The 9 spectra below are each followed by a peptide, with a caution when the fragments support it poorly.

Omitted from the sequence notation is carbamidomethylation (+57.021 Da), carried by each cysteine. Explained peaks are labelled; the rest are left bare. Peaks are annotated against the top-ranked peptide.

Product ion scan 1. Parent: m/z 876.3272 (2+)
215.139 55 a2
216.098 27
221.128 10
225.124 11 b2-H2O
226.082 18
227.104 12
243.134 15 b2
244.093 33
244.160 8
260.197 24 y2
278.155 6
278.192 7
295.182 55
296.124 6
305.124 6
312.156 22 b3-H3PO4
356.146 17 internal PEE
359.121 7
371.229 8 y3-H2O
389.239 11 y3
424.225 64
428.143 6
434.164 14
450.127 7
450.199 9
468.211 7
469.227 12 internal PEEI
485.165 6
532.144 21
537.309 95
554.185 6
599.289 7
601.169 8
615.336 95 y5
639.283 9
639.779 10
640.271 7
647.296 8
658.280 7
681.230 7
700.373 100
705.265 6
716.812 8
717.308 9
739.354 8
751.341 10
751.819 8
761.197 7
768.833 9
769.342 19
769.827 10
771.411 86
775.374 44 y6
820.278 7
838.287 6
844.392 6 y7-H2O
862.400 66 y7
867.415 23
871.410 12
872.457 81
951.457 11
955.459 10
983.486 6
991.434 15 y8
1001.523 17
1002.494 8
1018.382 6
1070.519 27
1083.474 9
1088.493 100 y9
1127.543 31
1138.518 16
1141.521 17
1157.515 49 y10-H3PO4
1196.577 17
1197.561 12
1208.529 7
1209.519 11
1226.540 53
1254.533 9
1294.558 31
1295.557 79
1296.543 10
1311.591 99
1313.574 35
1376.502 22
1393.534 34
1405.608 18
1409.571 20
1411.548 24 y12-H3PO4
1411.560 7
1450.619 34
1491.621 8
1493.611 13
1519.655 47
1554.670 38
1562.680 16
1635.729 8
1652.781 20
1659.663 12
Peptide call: EIS(ph)SS(ph)PESCPEEIK, likely, 65%; or EISS(ph)S(ph)PESCPEEIK, unlikely, 25%; or EIS(ph)S(ph)SPESCPEEIK, unlikely, 10%

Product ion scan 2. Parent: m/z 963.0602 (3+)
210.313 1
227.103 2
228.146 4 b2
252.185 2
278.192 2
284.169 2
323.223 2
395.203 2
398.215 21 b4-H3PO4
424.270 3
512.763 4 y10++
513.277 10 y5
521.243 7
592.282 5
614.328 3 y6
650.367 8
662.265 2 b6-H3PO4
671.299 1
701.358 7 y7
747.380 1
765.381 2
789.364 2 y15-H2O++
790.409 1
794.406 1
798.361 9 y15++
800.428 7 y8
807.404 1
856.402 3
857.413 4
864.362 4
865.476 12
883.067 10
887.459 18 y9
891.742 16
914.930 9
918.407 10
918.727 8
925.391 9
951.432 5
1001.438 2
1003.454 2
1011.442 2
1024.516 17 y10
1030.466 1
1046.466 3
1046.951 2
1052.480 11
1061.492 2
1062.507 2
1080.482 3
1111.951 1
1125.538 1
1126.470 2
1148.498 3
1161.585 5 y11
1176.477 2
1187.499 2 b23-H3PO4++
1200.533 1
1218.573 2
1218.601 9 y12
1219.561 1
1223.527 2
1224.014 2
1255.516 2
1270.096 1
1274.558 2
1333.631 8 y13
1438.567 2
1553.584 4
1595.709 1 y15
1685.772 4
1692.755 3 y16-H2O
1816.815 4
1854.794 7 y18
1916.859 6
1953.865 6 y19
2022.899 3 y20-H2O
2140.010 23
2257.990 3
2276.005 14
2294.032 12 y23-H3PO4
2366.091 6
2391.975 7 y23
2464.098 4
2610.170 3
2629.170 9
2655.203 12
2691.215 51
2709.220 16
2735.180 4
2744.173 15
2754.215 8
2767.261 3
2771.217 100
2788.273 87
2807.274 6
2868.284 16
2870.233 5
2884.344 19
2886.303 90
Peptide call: RATS(ph)PS(ph)SSVSGDFDDGHHSVSTPGPSR, unlikely, 35%; or RATS(ph)PSSS(ph)VSGDFDDGHHSVSTPGPSR, unlikely, 25%; or RATS(ph)PSS(ph)SVSGDFDDGHHSVSTPGPSR, unlikely, 15%; or RAT(ph)SPS(ph)SSVSGDFDDGHHSVSTPGPSR, unlikely, 5%

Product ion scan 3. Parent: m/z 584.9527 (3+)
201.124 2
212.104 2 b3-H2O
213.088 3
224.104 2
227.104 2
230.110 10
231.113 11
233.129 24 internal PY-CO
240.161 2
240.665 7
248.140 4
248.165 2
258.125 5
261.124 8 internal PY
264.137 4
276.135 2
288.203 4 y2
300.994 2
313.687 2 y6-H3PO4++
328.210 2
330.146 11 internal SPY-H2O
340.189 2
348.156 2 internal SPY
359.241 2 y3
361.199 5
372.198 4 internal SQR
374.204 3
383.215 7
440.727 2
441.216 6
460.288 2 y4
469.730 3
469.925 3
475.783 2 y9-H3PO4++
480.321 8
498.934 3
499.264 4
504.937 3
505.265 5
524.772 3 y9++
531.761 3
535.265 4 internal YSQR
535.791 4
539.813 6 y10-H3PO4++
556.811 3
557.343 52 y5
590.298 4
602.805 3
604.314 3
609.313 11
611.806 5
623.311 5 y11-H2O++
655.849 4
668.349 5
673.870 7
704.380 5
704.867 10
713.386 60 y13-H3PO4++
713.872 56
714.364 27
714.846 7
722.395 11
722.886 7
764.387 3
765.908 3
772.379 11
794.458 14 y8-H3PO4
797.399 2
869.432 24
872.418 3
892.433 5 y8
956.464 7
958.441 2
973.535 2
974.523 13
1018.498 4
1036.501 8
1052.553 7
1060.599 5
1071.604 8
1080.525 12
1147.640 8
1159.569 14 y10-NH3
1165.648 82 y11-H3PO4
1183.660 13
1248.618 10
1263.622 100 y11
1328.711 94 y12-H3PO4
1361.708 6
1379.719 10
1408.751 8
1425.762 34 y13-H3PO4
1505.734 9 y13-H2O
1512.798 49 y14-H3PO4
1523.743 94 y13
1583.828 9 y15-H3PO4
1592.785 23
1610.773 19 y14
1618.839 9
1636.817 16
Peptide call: AASPYSQRPAS(ph)PTAIR, confident, 99%
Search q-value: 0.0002

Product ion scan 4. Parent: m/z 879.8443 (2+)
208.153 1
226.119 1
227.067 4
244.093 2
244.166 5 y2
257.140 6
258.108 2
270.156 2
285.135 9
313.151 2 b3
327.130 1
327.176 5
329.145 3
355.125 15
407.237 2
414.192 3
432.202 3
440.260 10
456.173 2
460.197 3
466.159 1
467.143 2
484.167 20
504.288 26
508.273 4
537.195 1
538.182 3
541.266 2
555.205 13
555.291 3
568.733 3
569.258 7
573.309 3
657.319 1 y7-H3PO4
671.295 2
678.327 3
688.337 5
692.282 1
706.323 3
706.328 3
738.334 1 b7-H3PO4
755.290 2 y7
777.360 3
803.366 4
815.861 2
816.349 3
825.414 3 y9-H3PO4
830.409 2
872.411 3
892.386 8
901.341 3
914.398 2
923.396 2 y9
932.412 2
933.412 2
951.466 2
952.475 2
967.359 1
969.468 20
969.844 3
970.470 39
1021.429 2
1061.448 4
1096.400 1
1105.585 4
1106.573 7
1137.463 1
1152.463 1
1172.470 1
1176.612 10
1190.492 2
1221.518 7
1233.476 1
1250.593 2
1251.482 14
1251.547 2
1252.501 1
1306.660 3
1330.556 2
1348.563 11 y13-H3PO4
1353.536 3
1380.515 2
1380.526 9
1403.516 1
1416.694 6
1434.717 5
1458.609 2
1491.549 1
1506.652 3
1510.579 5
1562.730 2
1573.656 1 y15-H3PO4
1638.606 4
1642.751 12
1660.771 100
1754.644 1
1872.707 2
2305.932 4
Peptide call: SPQPVCS(ph)PAGSEGT(ph)PK, likely, 75%; or SPQPVCS(ph)PAGS(ph)EGTPK, unlikely, 10%

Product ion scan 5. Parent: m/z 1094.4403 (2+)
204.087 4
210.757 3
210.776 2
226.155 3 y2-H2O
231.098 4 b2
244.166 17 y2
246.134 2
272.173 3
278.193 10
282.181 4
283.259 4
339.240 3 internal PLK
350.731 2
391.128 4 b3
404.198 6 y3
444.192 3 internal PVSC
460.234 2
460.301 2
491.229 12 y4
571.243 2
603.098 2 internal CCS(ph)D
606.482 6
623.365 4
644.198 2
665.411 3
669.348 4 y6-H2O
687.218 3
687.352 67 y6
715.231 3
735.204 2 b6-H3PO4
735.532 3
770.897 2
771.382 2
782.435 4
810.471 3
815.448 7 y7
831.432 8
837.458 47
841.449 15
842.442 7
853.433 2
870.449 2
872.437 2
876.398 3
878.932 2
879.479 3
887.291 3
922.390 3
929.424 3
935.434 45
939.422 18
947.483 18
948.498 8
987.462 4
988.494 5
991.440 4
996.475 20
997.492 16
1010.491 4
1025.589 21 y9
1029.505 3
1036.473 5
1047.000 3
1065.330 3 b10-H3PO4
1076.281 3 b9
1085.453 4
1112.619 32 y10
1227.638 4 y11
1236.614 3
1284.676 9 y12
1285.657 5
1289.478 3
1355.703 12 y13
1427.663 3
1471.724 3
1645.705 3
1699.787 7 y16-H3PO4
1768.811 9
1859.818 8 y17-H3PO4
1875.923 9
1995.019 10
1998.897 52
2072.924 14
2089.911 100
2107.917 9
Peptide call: TECCS(ph)DAGDSPLKPVSCPK, confident, 98%
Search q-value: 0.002

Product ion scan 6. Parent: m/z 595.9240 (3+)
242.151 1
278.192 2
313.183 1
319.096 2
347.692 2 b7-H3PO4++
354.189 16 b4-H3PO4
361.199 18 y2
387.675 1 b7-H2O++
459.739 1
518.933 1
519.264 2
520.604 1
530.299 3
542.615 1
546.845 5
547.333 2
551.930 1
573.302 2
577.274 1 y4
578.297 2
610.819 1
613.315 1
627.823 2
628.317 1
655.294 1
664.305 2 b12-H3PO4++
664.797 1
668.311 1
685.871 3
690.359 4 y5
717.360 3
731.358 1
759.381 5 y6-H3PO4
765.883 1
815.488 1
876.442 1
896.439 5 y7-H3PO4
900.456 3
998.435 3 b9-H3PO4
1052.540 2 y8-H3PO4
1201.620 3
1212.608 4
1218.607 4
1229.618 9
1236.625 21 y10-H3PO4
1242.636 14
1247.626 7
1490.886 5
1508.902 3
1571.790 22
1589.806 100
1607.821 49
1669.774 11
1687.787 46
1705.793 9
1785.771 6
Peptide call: RGAS(ph)PSRHS(ph)ISEWR, likely, 80%; or RGAS(ph)PS(ph)RHSISEWR, unlikely, 20%

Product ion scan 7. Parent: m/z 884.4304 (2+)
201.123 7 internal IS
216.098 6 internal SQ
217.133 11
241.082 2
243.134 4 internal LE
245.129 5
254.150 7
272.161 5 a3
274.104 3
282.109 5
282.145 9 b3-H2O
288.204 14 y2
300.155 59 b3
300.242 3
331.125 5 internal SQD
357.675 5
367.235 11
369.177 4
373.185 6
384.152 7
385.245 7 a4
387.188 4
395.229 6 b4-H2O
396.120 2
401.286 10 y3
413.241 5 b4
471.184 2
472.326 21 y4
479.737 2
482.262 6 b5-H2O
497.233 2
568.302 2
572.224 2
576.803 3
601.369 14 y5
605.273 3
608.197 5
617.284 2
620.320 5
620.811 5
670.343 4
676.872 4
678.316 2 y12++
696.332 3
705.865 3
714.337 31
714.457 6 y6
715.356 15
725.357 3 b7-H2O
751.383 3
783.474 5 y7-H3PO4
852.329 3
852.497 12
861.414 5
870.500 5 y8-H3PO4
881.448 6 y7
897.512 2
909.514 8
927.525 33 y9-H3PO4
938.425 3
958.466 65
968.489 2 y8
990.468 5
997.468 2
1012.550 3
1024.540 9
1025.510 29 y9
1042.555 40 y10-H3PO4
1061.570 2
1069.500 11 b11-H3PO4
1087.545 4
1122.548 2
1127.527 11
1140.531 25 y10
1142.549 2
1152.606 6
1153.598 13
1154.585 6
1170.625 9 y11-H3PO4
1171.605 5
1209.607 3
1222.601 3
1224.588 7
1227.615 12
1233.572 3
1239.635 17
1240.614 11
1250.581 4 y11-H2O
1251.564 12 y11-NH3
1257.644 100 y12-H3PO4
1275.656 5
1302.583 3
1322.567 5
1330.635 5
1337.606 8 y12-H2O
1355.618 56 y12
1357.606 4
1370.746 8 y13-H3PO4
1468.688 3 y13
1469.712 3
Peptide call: EGLISQDGSS(ph)LEALLR, confident, 98%
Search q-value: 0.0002

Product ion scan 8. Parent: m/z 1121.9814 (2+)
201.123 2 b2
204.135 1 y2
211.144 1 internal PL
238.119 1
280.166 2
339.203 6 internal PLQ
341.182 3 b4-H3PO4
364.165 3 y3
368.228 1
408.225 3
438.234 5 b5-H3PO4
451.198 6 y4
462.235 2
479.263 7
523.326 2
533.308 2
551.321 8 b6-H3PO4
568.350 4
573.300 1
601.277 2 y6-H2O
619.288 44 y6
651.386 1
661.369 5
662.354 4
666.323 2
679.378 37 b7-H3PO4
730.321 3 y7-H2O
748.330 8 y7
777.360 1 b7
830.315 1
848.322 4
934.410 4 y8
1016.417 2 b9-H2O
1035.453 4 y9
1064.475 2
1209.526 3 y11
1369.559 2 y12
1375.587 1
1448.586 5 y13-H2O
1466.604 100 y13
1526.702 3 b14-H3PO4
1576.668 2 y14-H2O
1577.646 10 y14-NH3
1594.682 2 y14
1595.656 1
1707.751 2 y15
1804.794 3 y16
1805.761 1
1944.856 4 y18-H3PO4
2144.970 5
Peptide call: SLAS(ph)PLQPCSSTWEPASCGK, confident, 98%
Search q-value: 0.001

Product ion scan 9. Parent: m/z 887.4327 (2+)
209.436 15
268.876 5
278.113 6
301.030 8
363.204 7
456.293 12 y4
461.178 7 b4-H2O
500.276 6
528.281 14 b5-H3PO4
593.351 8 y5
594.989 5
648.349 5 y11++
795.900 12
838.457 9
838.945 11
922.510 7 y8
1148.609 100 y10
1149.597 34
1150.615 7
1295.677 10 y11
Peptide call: LS(ph)PTFPESIEHPLAR, probable, 85%; or LSPT(ph)FPESIEHPLAR, unlikely, 5%
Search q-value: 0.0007

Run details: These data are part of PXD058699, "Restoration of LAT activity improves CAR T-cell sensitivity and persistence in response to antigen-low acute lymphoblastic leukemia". The sample derives from Homo sapiens. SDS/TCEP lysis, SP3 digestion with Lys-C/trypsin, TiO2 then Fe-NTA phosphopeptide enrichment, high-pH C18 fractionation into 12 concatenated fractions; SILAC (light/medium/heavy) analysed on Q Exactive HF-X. Peptides were generated by digestion with trypsin. Measured on Q Exactive HF-X. Multiply charged fragments may be listed at their singly charged m/z, since the data were charge-deconvoluted.